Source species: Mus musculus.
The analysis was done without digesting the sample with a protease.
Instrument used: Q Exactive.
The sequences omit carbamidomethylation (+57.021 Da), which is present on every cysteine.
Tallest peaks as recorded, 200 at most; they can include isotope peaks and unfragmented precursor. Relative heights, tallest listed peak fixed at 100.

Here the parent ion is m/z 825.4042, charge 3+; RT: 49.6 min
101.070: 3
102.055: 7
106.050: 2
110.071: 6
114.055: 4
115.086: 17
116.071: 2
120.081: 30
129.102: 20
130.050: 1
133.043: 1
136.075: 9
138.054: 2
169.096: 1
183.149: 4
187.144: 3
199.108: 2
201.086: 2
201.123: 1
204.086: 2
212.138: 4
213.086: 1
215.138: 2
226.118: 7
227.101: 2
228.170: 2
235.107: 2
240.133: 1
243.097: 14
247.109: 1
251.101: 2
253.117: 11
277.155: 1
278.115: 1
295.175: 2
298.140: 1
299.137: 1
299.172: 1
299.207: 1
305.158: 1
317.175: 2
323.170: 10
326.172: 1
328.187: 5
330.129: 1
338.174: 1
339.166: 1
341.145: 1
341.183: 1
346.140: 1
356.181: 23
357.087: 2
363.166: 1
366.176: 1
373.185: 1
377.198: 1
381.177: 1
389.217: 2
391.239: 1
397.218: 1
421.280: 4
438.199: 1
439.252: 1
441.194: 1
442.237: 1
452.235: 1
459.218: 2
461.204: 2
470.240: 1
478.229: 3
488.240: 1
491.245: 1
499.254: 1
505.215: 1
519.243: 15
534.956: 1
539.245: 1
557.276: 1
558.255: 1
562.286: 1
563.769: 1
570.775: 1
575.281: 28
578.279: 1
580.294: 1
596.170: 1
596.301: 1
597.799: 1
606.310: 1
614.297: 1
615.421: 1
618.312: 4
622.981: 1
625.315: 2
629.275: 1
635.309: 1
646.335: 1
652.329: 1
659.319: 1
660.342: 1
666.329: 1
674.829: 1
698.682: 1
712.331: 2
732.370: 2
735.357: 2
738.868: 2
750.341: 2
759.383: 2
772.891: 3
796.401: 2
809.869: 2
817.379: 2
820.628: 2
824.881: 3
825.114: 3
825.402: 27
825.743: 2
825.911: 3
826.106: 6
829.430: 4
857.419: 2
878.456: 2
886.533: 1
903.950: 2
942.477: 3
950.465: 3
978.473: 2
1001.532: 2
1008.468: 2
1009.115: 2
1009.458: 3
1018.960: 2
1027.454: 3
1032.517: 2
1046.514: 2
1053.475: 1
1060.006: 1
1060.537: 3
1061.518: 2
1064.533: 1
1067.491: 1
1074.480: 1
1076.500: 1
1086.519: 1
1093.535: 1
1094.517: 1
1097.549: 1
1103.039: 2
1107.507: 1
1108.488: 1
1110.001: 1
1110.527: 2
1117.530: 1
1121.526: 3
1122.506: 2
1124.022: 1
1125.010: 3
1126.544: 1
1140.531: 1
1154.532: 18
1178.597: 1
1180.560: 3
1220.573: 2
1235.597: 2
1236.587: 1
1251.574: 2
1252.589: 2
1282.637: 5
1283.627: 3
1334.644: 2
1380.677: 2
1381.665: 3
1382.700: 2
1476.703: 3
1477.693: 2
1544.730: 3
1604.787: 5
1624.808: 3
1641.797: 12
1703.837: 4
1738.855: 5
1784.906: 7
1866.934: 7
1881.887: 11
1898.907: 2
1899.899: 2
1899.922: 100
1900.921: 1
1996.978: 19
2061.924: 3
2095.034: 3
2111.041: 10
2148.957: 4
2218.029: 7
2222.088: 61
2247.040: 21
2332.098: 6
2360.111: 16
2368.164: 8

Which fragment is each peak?
Q immonium 101.070, E immonium 102.055, y1 106.050, b1 114.055, F immonium 120.081, Y immonium 136.075, int DP 213.086, int PQ 226.118, int VK 228.170, y2-H2O 235.107, b2 243.097, y2 253.117, int LY 277.155, int PPQ 323.170, a3 328.187, b3-H2O 338.174, b3 356.181, y3-H2O 363.166, int PQF 373.185, y3 381.177, int KPGN 397.218, int DPPQ 438.199, y4-NH3 461.204, int PPQF 470.240, y4 478.229, a4 491.245, b9-NH3(2+) 499.254, b4 519.243, y5-H2O 557.276, y5-NH3 558.255, y5 575.281, b5 618.312, parent(3+) 825.402, parent(3+) iso1 825.743, b16(2+) 950.465, y18(2+) 1060.006, b19-NH3(2+) 1103.039, b15 1784.906, b16 1899.922, b16 iso1 1900.921, b17 1996.978, b19 2222.088

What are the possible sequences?
[Acetyl]-AELYVKPGNKERGWNDPPQFS
Confidence: 90%
Could also be: n/a

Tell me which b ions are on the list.
b1, b2, b3, b4, b5, b15, b16, b17 and b19.

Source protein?
Steroid receptor RNA activator 1 (Sra1, Q80VJ2), residues 2 to 22.